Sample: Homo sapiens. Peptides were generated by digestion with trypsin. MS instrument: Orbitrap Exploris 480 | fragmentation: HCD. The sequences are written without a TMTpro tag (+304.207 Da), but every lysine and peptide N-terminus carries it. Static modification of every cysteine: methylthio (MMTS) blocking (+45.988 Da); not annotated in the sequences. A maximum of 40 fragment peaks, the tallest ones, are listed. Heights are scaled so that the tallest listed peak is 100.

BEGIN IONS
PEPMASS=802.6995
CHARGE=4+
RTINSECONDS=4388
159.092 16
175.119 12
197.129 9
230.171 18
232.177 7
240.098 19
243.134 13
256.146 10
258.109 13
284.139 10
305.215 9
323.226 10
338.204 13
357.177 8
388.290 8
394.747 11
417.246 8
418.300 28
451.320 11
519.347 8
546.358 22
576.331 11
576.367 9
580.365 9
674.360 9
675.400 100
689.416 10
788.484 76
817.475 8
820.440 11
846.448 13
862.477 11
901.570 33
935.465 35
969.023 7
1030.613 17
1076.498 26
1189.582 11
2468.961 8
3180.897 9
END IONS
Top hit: IQEIIEQLDVTTSEYEKEK (secure)
PTMs: only the fixed ones
Formula: C124[13C]21H238N26[15N]6O47
Calculated monoisotopic mass: 3206.7744 Da
Matched intensity: 54%
Bonds covered: 9 of 18
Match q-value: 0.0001
Protein: 60 kDa heat shock protein, mitochondrial (HSPD1, P10809)
Species: Homo sapiens
Observed mass: 3206.769 Da
Order not shown by the fragments: Q7-L8, D9-K17
Interpreted peaks: y1+ 451.320 | y2+ 580.365 | y11++ 969.023 | b1+ 418.300 | b2+ 546.358 | b3+ 675.400 | b4+ 788.484 | b5+ 901.570 | b6+ 1030.613 | internal QE-H2O 240.098 | internal EI 243.134 | internal QE 258.109 | internal QLD 357.177 | cleaved tag 305.215